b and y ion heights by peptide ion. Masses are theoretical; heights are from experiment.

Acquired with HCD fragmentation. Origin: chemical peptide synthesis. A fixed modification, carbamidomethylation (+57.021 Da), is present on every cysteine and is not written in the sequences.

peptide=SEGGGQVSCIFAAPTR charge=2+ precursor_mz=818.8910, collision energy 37
175.119  176 y_1
217.082  144 b_2
274.103  56 b_3
276.167  20 y_2
331.125  36 b_4
373.219  538 y_3
388.146  29 b_5
444.257  328 y_4
515.294  281 y_5
516.205  46 b_6
615.273  24 b_7
662.362  448 y_6
702.305  6 b_8
775.446  193 y_7
935.477  283 y_8
1022.509  999 y_9
1121.577  420 y_10
1249.636  56 y_11
1306.657  67 y_12
1363.679  36 y_13
1420.700  111 y_14

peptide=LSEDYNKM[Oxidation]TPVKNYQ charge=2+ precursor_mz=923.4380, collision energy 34
147.076  629 y_1
201.123  379 b_2
310.140  569 y_2
330.166  73 b_3
424.183  129 y_3
445.193  476 b_4
552.278  999 y_4
608.256  175 b_5
651.346  64 y_5
722.299  142 b_6
748.399  826 y_6
758.859  61 y_12++
768.872  173 b_13++
823.380  84 y_13++
849.446  313 y_7
850.394  341 b_7
850.403  341 b_14++
866.896  76 y_14++
996.482  109 y_8
997.430  145 b_8
1098.477  272 b_9
1124.577  110 y_9
1238.620  128 y_10
1294.598  180 b_11

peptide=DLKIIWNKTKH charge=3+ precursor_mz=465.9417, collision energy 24
156.077  999 y_1
229.118  118 b_2
257.161  29 y_4++
314.182  61 y_5++
357.213  43 b_3
385.219  136 y_3
407.222  127 y_6++
463.764  173 y_7++
470.297  180 b_4
513.314  119 y_4
520.306  556 y_8++
556.827  29 b_9++
583.381  195 b_5
584.353  882 y_9++
620.874  725 b_10++
627.357  151 y_5
640.896  47 y_10++
769.461  53 b_6
813.437  92 y_6
1011.599  30 b_8
1112.646  37 b_9